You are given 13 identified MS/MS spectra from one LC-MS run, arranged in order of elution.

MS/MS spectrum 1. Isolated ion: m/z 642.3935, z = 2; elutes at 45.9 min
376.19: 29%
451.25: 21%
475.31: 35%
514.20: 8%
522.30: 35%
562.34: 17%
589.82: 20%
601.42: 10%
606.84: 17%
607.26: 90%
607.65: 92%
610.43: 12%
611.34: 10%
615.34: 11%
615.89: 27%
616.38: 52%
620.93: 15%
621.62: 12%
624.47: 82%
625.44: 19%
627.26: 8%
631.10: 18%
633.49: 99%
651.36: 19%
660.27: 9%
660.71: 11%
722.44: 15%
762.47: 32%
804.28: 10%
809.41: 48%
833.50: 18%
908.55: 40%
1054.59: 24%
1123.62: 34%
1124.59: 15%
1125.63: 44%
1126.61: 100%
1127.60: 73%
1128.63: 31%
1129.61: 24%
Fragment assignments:
| m/z | ion |
|---|---|
| 376.19 | b_1 |
| 451.25 | y_1 |
| 475.31 | b_2 |
| 522.30 | y_2 |
| 562.34 | b_3 |
| 615.34 | b_4-H2O |
| 633.49 | precursor-H2O^2 |
| 651.36 | y_3 |
| 722.44 | y_4 |
| 762.47 | b_5 |
| 809.41 | y_5 |
| 833.50 | b_6 |
| 908.55 | y_6 |
ID: (+304.21)-AVSAEAK(+304.21)
Certainty: confident, 99%

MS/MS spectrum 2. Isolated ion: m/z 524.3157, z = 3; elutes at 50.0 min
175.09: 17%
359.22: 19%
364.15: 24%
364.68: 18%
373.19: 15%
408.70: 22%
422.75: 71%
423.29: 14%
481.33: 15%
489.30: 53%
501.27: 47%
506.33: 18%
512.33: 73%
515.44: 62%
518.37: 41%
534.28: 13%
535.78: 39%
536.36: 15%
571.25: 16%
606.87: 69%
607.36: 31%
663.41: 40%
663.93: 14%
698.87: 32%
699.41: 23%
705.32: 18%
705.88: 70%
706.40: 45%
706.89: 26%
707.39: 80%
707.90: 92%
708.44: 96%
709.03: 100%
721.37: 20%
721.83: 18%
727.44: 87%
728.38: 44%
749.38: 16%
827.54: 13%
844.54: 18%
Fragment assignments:
| m/z | ion |
|---|---|
| 175.09 | y_1 |
| 359.22 | y_3 |
| 364.15 | y_7^2 |
| 373.19 | b_4^2 |
| 422.75 | b_5^2 |
| 501.27 | y_5 |
| 535.78 | b_7^2 |
| 571.25 | b_8^2 |
| 606.87 | b_9^2 |
| 663.41 | b_10^2 |
| 698.87 | b_11^2 |
| 727.44 | y_7 |
| 728.38 | y_7 iso1 |
| 827.54 | b_5-NH3 |
| 844.54 | b_5 |
ID: (+304.21)-RGQVVPEAAIAR
Certainty: confident, 99%

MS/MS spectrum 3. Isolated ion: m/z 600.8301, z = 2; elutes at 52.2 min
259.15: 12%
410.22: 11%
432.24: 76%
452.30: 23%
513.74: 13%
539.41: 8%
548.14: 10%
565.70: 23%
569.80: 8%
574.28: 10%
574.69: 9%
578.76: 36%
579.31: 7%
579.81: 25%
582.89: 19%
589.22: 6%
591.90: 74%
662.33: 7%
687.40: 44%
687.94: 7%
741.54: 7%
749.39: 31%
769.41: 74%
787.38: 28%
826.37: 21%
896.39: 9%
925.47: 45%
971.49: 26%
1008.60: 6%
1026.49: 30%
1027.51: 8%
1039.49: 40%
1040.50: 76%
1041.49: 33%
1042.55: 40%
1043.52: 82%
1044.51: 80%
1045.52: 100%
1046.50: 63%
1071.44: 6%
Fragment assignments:
| m/z | ion |
|---|---|
| 259.15 | y_2-NH3 |
| 432.24 | y_4 |
| 452.30 | b_1 |
| 539.41 | b_2 |
| 591.90 | precursor-H2O^2 |
| 662.33 | y_6 |
| 741.54 | a_4 |
| 749.39 | y_7 |
| 769.41 | b_4 |
| 826.37 | b_5 |
| 925.47 | b_6 |
| 1008.60 | b_7-H2O |
| 1026.49 | b_7 |
| 1027.51 | b_7 iso1 |
ID: (+304.21)-FSTEGVTR
Certainty: confident, 99%

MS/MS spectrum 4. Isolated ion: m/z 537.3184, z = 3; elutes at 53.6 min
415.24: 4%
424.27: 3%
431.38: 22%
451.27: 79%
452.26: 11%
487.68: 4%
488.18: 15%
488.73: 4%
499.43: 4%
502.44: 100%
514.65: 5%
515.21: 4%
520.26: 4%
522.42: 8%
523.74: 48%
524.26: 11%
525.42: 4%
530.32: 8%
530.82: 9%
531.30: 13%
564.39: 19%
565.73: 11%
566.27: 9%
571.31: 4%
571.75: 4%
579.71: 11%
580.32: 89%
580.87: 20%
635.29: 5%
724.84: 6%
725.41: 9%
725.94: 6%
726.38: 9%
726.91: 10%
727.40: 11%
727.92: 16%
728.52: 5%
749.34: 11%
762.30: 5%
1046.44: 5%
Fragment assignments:
| m/z | ion |
|---|---|
| 431.38 | y_5^2 |
| 451.27 | y_1 |
| 452.26 | y_1 iso1 |
| 488.18 | b_7^2 |
| 520.26 | a_3 |
| 523.74 | b_8^2 |
| 530.32 | b_3-H2O |
| 564.39 | y_2 |
| 571.31 | b_9-H2O^2 |
| 580.32 | b_9^2 |
| 635.29 | y_3 |
| 749.34 | b_5 |
| 1046.44 | b_8 |
ID: (+304.21)-SGVNSPEAIK(+304.21)
Certainty: confident, 99%

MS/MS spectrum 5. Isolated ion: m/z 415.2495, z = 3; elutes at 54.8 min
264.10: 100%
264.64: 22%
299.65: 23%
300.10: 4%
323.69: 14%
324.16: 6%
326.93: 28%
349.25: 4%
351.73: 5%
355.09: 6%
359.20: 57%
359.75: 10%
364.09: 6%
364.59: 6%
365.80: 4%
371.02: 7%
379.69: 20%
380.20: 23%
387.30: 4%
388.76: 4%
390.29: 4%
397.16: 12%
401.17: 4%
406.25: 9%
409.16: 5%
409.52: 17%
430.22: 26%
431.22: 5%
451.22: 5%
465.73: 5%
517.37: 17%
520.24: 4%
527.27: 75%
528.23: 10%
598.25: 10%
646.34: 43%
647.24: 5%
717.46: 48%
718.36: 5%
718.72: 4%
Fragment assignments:
| m/z | ion |
|---|---|
| 264.10 | y_5^2 |
| 299.65 | y_6^2 |
| 359.20 | b_4^2 |
| 364.09 | y_7^2 |
| 390.29 | a_1 |
| 409.52 | precursor-H2O^3 |
| 430.22 | y_4 |
| 431.22 | y_4 iso1 |
| 517.37 | b_2 |
| 527.27 | y_5 |
| 528.23 | y_5 iso1 |
| 598.25 | y_6 |
| 646.34 | b_3 |
| 647.24 | b_3 iso1 |
| 717.46 | b_4 |
| 718.36 | b_4 iso1 |
ID: (+304.21)-LVEAPPGTR
Certainty: confident, 99%

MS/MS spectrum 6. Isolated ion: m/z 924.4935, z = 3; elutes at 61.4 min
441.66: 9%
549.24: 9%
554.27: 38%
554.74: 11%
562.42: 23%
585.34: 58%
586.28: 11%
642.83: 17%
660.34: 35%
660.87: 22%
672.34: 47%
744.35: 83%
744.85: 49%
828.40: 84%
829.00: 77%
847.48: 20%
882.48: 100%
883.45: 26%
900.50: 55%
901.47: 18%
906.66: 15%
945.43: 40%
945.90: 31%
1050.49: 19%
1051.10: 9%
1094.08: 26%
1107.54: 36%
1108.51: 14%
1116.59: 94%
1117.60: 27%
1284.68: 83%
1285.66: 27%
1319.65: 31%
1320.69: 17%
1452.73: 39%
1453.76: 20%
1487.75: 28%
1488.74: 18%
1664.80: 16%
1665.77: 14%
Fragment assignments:
| m/z | ion |
|---|---|
| 441.66 | y_8^2 |
| 554.27 | y_11^2 |
| 562.42 | b_3 |
| 585.34 | y_5 |
| 586.28 | y_5 iso1 |
| 642.83 | b_11^2 |
| 660.34 | y_13^2 |
| 672.34 | y_6 |
| 744.35 | y_15^2 |
| 828.40 | y_17^2 |
| 847.48 | b_6 |
| 882.48 | y_8 |
| 883.45 | y_8 iso1 |
| 900.50 | b_7-H2O |
| 901.47 | b_7-H2O iso1 |
| 945.43 | b_18^2 |
| 1050.49 | b_20^2 |
| 1094.08 | b_21^2 |
| 1107.54 | y_11 |
| 1108.51 | y_11 iso1 |
| 1116.59 | b_9 |
| 1117.60 | b_9 iso1 |
| 1284.68 | b_11 |
| 1285.66 | b_11 iso1 |
| 1319.65 | y_13 |
| 1320.69 | y_13 iso1 |
| 1452.73 | b_13 |
| 1453.76 | b_13 iso1 |
| 1487.75 | y_15 |
| 1488.74 | y_15 iso1 |
| 1664.80 | b_15 |
| 1665.77 | b_15 iso1 |
ID: (+304.21)-VSAPTSAPTPAPAPDPGAPLSPGQQR
Certainty: fairly confident, 90%

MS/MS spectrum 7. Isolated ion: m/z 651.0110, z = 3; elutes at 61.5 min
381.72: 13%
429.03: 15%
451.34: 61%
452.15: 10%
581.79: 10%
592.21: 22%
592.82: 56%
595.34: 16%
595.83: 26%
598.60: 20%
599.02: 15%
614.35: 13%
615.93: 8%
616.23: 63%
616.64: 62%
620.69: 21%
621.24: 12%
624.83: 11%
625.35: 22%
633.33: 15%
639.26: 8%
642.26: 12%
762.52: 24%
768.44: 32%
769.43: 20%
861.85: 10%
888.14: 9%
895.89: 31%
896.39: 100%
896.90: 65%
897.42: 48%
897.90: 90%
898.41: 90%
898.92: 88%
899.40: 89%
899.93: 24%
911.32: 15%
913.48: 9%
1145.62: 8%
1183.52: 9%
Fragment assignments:
| m/z | ion |
|---|---|
| 381.72 | b_3^2 |
| 451.34 | y_1 |
| 452.15 | y_1 iso1 |
| 592.21 | b_6^2 |
| 595.34 | y_7^2 |
| 614.35 | y_2 |
| 620.69 | b_7^2 |
| 762.52 | b_3 |
| 768.44 | y_4 |
| 769.43 | y_4 iso1 |
| 1183.52 | b_6 |
ID: (+304.21)-WRDEYEGPYK(+304.21)
Certainty: confident, 99%

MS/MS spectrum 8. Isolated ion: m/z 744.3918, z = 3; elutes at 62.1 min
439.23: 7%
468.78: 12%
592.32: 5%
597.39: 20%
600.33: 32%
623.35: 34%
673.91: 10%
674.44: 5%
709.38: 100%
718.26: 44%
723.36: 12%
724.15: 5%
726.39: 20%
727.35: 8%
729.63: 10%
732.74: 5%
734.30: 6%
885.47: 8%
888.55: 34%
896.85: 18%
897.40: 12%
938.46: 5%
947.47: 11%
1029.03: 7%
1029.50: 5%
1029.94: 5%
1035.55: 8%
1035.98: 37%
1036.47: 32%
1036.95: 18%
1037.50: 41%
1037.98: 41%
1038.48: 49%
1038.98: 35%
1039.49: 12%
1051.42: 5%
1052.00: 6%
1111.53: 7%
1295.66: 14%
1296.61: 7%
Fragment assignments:
| m/z | ion |
|---|---|
| 439.23 | y_3 |
| 468.78 | b_6^2 |
| 592.32 | b_3 |
| 673.91 | b_10^2 |
| 723.36 | b_11^2 |
| 726.39 | y_12^2 |
| 885.47 | y_7 |
| 896.85 | b_14^2 |
| 938.46 | b_15-H2O^2 |
| 947.47 | b_15^2 |
| 1029.03 | b_16^2 |
| 1111.53 | y_9 |
| 1295.66 | y_11 |
| 1296.61 | y_11 iso1 |
ID: (+304.21)-SVTTSRPSPEVFAETYR
Certainty: confident, 99%

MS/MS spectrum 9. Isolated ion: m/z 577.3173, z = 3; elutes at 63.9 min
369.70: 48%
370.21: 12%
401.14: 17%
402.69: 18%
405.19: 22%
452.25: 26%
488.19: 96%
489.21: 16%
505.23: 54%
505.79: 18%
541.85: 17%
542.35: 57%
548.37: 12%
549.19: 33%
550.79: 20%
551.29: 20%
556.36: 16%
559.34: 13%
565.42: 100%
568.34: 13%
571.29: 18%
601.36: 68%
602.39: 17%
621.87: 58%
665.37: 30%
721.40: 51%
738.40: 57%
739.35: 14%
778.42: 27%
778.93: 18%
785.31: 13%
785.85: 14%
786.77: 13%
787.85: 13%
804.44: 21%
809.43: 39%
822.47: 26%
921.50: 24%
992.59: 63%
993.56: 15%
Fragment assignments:
| m/z | ion |
|---|---|
| 369.70 | y_6^2 |
| 401.14 | y_3 |
| 405.19 | y_7^2 |
| 452.25 | b_6-H2O^2 |
| 488.19 | y_4 |
| 489.21 | y_4 iso1 |
| 505.23 | y_9^2 |
| 556.36 | b_8-H2O^2 |
| 565.42 | b_8^2 |
| 571.29 | precursor-H2O^3 |
| 601.36 | y_5 |
| 602.39 | y_5 iso1 |
| 621.87 | b_9^2 |
| 665.37 | b_10^2 |
| 721.40 | b_4 |
| 738.40 | y_6 |
| 739.35 | y_6 iso1 |
| 778.42 | b_12^2 |
| 804.44 | b_5-H2O |
| 809.43 | y_7 |
| 822.47 | b_5 |
| 921.50 | b_6 |
| 992.59 | b_7 |
| 993.56 | b_7 iso1 |
ID: (+304.21)-TLSDTVAHLSPER
Certainty: confident, 99%

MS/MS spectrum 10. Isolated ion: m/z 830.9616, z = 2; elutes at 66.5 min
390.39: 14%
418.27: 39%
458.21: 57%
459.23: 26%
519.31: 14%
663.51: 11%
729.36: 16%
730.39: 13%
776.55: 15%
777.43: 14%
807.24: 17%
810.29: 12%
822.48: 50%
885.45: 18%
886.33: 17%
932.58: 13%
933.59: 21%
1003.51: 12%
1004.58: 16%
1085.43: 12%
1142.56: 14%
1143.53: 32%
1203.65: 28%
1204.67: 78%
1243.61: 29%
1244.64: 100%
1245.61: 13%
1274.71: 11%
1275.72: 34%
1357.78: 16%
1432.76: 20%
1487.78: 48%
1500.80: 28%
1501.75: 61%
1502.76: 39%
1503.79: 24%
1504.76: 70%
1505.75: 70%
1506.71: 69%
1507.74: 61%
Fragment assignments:
| m/z | ion |
|---|---|
| 390.39 | a_1 |
| 418.27 | b_1 |
| 458.21 | y_4 |
| 519.31 | b_2 |
| 663.51 | b_4 |
| 729.36 | y_7 |
| 776.55 | b_5 |
| 810.29 | y_8-H2O |
| 885.45 | y_9 |
| 932.58 | b_7 |
| 1003.51 | b_8 |
| 1085.43 | y_11 |
| 1142.56 | y_12 |
| 1203.65 | b_10 |
| 1243.61 | y_13 |
| 1274.71 | b_11 |
ID: (+304.21)-LTGSLGVAAEAPDR
Certainty: confident, 99%

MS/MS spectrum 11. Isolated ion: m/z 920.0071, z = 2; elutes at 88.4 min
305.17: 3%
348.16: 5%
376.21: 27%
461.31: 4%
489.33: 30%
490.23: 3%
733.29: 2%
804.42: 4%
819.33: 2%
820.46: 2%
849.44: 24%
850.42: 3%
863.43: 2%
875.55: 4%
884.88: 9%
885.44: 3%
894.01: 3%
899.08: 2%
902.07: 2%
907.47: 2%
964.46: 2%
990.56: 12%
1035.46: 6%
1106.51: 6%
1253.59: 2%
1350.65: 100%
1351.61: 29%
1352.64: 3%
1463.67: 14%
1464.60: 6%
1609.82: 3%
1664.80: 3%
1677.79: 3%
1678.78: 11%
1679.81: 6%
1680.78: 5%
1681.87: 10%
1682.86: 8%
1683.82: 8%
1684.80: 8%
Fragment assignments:
| m/z | ion |
|---|---|
| 348.16 | a_1 |
| 376.21 | b_1 |
| 461.31 | a_2 |
| 489.33 | b_2 |
| 490.23 | b_2 iso1 |
| 733.29 | b_4 |
| 804.42 | b_5 |
| 849.44 | y_7 |
| 850.42 | y_7 iso1 |
| 875.55 | b_6 |
| 964.46 | y_8 |
| 990.56 | b_7 |
| 1035.46 | y_9 |
| 1106.51 | y_10 |
| 1253.59 | y_11 |
| 1350.65 | y_12 |
| 1351.61 | y_12 iso1 |
| 1352.64 | b_10 |
| 1463.67 | y_13 or b_11-NH3 |
| 1664.80 | b_13 |
ID: (+304.21)-AIPFAADFSQQIAR
Certainty: confident, 99%

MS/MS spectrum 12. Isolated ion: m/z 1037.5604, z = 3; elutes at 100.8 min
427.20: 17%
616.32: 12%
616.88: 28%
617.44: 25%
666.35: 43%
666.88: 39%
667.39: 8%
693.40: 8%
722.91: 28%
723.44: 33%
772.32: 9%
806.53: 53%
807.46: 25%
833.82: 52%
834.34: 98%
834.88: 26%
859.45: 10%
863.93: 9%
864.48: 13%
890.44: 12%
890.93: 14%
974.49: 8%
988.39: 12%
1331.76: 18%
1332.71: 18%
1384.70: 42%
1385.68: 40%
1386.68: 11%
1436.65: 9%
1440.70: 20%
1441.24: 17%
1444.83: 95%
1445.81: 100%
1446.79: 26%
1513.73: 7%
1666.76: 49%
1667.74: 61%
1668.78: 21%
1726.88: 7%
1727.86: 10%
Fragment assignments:
| m/z | ion |
|---|---|
| 616.32 | y_6 |
| 616.88 | b_8^2 |
| 666.35 | b_9^2 |
| 722.91 | b_10^2 |
| 772.32 | y_8 |
| 806.53 | b_4 |
| 807.46 | b_4 iso1 |
| 834.34 | y_18^2 |
| 859.45 | y_9 |
| 864.48 | b_14^2 |
| 890.93 | y_19^2 |
| 974.49 | b_6 |
| 988.39 | y_10 |
| 1331.76 | b_9 |
| 1332.71 | b_9 iso1 |
| 1384.70 | y_14 |
| 1385.68 | y_14 iso1 |
| 1440.70 | b_26^2 |
| 1444.83 | b_10 |
| 1445.81 | b_10 iso1 |
| 1666.76 | y_18 |
| 1667.74 | y_18 iso1 |
| 1726.88 | b_14 |
ID: (+304.21)-LIFQPAEEVLPGGAPDAIESGVLDGVGR
Certainty: fairly confident, 90%

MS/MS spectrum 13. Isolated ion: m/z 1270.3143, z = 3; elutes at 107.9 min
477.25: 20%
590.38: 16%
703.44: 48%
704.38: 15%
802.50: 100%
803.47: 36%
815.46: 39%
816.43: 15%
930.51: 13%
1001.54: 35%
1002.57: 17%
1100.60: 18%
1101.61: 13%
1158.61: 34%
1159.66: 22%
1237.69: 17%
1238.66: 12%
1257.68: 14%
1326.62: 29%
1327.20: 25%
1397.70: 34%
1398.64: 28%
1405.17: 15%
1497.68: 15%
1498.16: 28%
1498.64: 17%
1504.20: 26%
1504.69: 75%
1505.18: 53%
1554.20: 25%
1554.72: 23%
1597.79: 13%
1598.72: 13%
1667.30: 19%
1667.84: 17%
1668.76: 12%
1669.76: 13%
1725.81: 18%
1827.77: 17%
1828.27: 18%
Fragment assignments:
| m/z | ion |
|---|---|
| 477.25 | b_2 |
| 590.38 | b_3 |
| 703.44 | b_4 |
| 704.38 | b_4 iso1 |
| 802.50 | b_5 |
| 803.47 | b_5 iso1 |
| 815.46 | y_8 |
| 816.43 | y_8 iso1 |
| 930.51 | y_9 |
| 1001.54 | y_10 |
| 1002.57 | y_10 iso1 |
| 1100.60 | y_11 |
| 1101.61 | y_11 iso1 |
| 1158.61 | b_9 |
| 1159.66 | b_9 iso1 |
| 1237.69 | y_12 |
| 1238.66 | y_12 iso1 |
| 1257.68 | b_10 |
| 1326.62 | y_25^2 |
| 1397.70 | y_13 |
| 1398.64 | y_13 iso1 |
| 1405.17 | b_24^2 |
| 1498.16 | b_26^2 |
| 1504.69 | y_29^2 |
| 1554.20 | y_30^2 |
| 1554.72 | b_13 |
| 1597.79 | y_15 |
| 1598.72 | y_15 iso1 |
| 1725.81 | b_31^2 |
ID: (+304.21)-GDLIVPSGDVPEATQDIEATVC(+57.02)HVADTALAVGQR
Certainty: fairly confident, 90%

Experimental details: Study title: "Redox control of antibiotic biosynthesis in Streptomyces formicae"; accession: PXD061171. This one is from Streptomyces formicae. Sample conditions: material: whole-cell biomass; medium: SFM agar; time: 5 days growth. The digest was prepared with trypsin. Acquisition details: instrument Orbitrap Eclipse, fragmentation CID. The fragment scans are low resolution (about ±0.5 m/z).